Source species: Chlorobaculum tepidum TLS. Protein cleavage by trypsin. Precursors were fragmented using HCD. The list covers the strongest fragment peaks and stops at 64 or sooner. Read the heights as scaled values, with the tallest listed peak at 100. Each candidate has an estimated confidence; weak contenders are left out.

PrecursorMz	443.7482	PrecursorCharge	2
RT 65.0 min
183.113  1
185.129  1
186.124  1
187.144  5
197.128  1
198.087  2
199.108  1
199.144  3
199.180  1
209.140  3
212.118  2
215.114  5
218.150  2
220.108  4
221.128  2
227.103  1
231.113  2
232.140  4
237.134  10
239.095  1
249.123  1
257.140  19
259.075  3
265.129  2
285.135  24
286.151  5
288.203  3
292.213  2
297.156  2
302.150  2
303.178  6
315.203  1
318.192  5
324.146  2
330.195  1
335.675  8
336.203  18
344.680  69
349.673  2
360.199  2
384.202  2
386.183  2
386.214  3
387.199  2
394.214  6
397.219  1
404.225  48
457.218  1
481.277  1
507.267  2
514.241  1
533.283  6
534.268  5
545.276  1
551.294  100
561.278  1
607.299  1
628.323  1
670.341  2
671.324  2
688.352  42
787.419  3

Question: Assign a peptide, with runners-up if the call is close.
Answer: VVHFTAGR
Confidence: 0.99

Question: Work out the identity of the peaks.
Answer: 551.294: y5, 344.680: y6 2+, 404.225: y4, 688.352: y6, 285.135: int. HF, 257.140: int. HF-CO, 336.203: b3, 237.134: int. VH, 335.675: y6-H2O 2+, 303.178: y3, 533.283: y5-H2O, 394.214: y7 2+, 215.114: y2-NH3, 318.192: b3-H2O, 286.151: y3-NH3, 534.268: y5-NH3, 232.140: y2, 787.419: y7, 199.144: b2, 386.214: y4-H2O, 209.140: int. VH-CO, 231.113: int. FT-H2O, 387.199: y4-NH3, 386.183: int. HFT, 670.341: y6-H2O, 671.324: y6-NH3, 384.202: int. VHF, 221.128: int. FT-CO, 249.123: int. FT, 457.218: int. HFTA

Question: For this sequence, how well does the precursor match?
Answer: The m/z calculates to 443.7483, so the error is -0.3 ppm.

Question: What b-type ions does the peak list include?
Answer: b2 and b3.